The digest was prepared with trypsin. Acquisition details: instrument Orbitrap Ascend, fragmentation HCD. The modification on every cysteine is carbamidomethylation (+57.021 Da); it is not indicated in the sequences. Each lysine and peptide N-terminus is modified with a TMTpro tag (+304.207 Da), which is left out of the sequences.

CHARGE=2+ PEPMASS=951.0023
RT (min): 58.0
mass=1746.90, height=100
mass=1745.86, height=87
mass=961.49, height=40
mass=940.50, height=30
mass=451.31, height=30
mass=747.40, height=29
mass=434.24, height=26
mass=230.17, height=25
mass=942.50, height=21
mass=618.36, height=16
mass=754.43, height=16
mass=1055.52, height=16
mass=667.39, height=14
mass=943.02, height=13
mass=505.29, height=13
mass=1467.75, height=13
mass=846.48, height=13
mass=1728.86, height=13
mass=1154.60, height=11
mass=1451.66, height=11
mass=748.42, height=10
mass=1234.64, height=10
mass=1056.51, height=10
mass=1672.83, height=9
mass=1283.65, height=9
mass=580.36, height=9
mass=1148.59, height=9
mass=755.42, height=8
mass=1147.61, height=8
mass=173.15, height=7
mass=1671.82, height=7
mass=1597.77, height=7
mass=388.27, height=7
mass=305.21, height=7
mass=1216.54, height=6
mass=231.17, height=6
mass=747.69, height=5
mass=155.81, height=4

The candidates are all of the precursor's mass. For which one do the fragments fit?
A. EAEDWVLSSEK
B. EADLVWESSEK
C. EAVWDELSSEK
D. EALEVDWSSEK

D, which is EALEVDWSSEK. How many b and y ions does each candidate match? 7 for A, 7 for B, 7 for C and 12 for D.

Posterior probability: 99%
Labelled peaks:
580.36  y2
667.39  y3
754.43  y4
940.50  y5
1055.52  y6
1154.60  y7
1283.65  y8
1467.75  y10
505.29  b2
846.48  b5
1147.61  b7
1234.64  b8
942.50  p-NH3^2
305.21  whole tag